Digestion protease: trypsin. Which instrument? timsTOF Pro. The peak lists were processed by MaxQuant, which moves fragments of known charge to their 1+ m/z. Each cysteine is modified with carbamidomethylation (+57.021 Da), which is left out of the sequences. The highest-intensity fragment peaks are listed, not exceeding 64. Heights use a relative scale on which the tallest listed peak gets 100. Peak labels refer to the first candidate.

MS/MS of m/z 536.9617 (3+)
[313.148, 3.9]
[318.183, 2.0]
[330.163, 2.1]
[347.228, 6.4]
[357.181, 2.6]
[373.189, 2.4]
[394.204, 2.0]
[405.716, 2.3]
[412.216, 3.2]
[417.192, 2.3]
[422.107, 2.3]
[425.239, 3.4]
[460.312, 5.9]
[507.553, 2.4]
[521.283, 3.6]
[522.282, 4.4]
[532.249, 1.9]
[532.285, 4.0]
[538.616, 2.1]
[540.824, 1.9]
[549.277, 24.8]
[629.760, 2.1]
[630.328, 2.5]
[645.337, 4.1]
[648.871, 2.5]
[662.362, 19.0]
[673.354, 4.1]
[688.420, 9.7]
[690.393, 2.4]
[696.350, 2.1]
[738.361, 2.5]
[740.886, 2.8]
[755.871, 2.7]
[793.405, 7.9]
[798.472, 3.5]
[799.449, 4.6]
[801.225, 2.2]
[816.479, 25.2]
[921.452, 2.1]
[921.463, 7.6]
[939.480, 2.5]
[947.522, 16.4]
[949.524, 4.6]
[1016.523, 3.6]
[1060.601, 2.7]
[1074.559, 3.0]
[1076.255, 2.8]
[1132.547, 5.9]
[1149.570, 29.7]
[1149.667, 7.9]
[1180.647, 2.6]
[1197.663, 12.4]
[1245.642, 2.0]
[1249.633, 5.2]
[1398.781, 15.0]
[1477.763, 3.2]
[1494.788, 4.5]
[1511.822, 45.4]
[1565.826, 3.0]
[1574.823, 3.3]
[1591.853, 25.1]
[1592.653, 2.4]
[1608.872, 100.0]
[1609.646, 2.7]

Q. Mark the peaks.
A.
| m/z | ion |
|---|---|
| 347.228 | y3 |
| 460.312 | y4 |
| 688.420 | y6 |
| 816.479 | y7 |
| 947.522 | y8 |
| 1060.601 | y9 |
| 1197.663 | y10 |
| 648.871 | y11++ |
| 1511.822 | y13 |
| 313.148 | b3 |
| 412.216 | b4 |
| 549.277 | b5 |
| 662.362 | b6 |
| 793.405 | b7 |
| 921.463 | b8 |
| 1149.570 | b10 |
| 798.472 | y7-H2O |
| 799.449 | y7-NH3 |
| 1180.647 | y10-NH3 |
| 690.393 | y12-H2O++ |
| 1494.788 | y13-NH3 |
| 394.204 | b4-H2O |
| 532.249 | b5-NH3 |
| 645.337 | b6-NH3 |
| 1016.523 | b9-H2O |
| 1132.547 | b10-NH3 |
| 1245.642 | b11-NH3 |
| 673.354 | b12-H2O++ |
| 521.283 | a5 |
| 1608.872 | prec |
| 330.163 | int(DIT) |
| 373.189 | int(LMQ) |

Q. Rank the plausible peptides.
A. {"PNTVHLMQLDITVK": 0.99}